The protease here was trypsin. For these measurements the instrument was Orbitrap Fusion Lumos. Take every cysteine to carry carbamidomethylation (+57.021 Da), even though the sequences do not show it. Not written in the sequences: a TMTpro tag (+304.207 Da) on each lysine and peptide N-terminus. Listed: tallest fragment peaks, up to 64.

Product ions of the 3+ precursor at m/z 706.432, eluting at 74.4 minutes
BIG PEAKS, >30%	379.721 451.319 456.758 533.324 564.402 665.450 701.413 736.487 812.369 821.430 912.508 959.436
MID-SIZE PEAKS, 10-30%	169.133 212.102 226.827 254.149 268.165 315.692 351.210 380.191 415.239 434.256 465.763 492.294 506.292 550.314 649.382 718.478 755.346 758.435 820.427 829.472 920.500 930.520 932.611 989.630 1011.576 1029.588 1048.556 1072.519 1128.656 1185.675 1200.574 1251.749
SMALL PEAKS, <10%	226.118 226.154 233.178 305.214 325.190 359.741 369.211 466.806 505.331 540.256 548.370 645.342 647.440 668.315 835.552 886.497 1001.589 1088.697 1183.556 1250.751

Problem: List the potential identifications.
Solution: EVPAGATVVGPVATLK
How sure: very strong

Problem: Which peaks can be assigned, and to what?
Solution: int(PAG) = 226.12; int(VGP) = 254.15; int(VPA) = 268.17; intact tag = 305.21; y4-H2O++ = 359.74; int(PVAT) = 369.21; b1 = 434.26; y1 = 451.32; y6++ = 466.81; a2 = 505.33; b2 = 533.32; y2 = 564.40; y3-H2O = 647.44; y3 = 665.45; b4 = 701.41; y4-H2O = 718.48; y4 = 736.49; b5 = 758.44; b6 = 829.47; y5 = 835.55; b7-H2O = 912.51; b7 = 930.52; y6 = 932.61; y7 = 989.63; a8 = 1001.59; b8-H2O = 1011.58; b8 = 1029.59; y8 = 1088.70; b9 = 1128.66; b10 = 1185.68